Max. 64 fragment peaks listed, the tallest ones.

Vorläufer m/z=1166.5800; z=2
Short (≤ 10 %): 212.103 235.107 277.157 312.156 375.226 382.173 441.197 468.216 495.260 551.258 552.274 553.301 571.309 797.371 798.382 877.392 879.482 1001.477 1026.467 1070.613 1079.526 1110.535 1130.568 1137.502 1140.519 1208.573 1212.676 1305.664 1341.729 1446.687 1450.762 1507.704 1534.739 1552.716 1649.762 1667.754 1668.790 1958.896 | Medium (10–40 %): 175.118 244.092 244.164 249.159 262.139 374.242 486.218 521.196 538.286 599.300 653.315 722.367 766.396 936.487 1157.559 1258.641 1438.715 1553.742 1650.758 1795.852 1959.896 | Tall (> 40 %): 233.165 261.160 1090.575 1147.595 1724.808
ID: FLIYAGNDYQGPGGLLDYIDK (confidence 99%)
Modified residues: none
Cleavages seen: 14 of 20
Protein: SEC14-like protein 1 (SEC14L1, Q92503)
Residues: 460-480
Observed mass: 2331.145 Da
Order taken from the database: F1-L2, G6-N7, Y9-Q10, P12-G14, D20-K21
Assigned peaks: 261.160 b2+, 1147.595 y11+, 1724.808 y16+, 1090.575 y10+, 233.165 a2+, 653.315 y5+, 1438.715 y13+, 1795.852 y17+, 262.139 y2+, 538.286 y4+, 1258.641 y12-NH3+, 374.242 b3+, 766.396 y6+, 1650.758 y15-NH3+, 1553.742 y14+, 1959.896 y18+ isotope, 521.196 int(NDYQ), 1157.559 parent-H2O++, 375.226 y3+, 1958.896 y18+, 235.107 int(YA), 879.482 y7+, 1649.762 y15-H2O+, 212.103 int(GPG), 1130.568 y11-NH3+

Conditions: Organism(s): Homo sapiens. Digest: trypsin. Fragmentation was done with HCD.